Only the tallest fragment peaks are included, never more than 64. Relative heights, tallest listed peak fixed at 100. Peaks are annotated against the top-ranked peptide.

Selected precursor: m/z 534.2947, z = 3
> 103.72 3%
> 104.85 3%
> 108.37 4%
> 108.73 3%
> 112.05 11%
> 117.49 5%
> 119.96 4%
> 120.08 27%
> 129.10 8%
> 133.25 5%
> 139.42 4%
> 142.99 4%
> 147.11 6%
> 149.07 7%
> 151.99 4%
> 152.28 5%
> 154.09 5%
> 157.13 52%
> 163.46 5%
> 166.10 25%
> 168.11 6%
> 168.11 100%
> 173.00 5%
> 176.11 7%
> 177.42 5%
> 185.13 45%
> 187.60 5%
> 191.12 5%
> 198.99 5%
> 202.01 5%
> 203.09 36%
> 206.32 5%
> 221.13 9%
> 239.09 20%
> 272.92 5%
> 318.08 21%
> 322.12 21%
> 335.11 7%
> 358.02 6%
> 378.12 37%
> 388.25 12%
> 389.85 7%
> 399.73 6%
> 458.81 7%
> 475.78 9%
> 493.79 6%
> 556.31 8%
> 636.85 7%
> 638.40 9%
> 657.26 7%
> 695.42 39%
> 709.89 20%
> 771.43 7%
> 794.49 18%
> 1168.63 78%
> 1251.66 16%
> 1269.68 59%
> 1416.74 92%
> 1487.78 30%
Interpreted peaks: {"y1 +K": 147.11, "y3 +IQ": 388.25, "y5 +HI": 638.40, "y6 +G": 695.42, "y7 +V": 794.49, "y10++ +STE": 556.31, "y11 +G": 1168.63, "y12 +T": 1269.68, "y13 +F": 1416.74, "y14 +A": 1487.78, "b2 +IA": 185.13, "y1-H2O": 129.10, "y12-H2O": 1251.66, "a2": 157.13, "immonium F": 120.08}
Proposed peptide: IAFTGSTEVGHIIQK (99%)
Calculated monoisotopic mass: 1599.8621 Da
Intensity explained: 51%
Cleavages seen: 10 of 14
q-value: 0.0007
Neutral mass: 1599.862 Da
Order not fixed by the main ion series: S6-E8, H11-I12, I13-Q14

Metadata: The analysed material came from Exaiptasia diaphana. Recorded for this sample: material: whole anemones; extract: TiO2 phosphopeptide enrichment after high pH fractionation. Cleaved with trypsin. Peaks come from MaxQuant's processed lists, in which most multiply charged fragments are given as 1+.